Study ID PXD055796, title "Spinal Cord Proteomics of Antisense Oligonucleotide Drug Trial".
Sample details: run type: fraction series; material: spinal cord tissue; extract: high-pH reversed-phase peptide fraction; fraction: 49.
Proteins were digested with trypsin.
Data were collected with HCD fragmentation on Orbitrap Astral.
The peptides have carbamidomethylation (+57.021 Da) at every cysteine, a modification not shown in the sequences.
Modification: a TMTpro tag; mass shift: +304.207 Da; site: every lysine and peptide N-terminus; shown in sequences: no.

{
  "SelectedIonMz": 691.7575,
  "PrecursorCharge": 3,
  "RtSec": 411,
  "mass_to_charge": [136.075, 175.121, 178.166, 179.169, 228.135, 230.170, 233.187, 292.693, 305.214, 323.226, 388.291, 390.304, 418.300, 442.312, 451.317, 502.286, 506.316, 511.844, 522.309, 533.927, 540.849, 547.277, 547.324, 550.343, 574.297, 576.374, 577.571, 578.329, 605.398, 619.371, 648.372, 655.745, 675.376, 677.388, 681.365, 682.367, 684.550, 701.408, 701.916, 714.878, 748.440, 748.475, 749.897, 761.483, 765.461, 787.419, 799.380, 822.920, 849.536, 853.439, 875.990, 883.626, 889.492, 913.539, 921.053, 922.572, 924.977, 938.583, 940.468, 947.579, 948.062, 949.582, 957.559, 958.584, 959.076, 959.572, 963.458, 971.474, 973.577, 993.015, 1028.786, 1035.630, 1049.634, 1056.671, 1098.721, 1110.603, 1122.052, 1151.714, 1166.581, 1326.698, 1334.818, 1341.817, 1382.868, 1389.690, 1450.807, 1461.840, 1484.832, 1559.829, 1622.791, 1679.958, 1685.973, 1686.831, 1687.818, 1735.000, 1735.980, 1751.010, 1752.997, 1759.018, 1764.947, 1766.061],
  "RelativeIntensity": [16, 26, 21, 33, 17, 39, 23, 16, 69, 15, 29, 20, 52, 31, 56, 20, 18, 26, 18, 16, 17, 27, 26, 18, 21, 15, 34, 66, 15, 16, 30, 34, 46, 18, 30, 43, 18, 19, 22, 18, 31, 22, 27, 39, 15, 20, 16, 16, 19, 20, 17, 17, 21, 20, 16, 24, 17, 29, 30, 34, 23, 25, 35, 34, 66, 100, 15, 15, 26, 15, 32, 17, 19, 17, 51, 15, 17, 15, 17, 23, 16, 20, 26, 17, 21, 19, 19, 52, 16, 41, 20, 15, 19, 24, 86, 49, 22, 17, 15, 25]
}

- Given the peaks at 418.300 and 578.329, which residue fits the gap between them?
  Spacing 160.029 -> cysteine (C) with carbamidomethylation, residue mass 160.031.

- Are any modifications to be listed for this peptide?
  None to report.

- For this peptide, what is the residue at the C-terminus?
  K, lysine.

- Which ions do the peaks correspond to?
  [(451.317, "y1 +K"), (883.626, "y2 +K"), (442.312, "y2++"), (1098.721, "y4 +TN"), (1382.868, "y7 +GNI"), (748.475, "y8++ +I"), (418.300, "b1 +L"), (578.329, "b2 +C"), (748.440, "b4 +IG"), (540.849, "y4-H2O++"), (957.559, "b6-H2O"), (390.304, "a1"), (550.343, "a2"), (305.214, "tag ion")]

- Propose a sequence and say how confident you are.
  LCIGNITNKK [99%]

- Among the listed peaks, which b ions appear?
  b1, b2 and b4.

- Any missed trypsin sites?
  1 missed, following K9.

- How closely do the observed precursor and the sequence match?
  Calculated m/z: 691.7605; error: -4.4 ppm.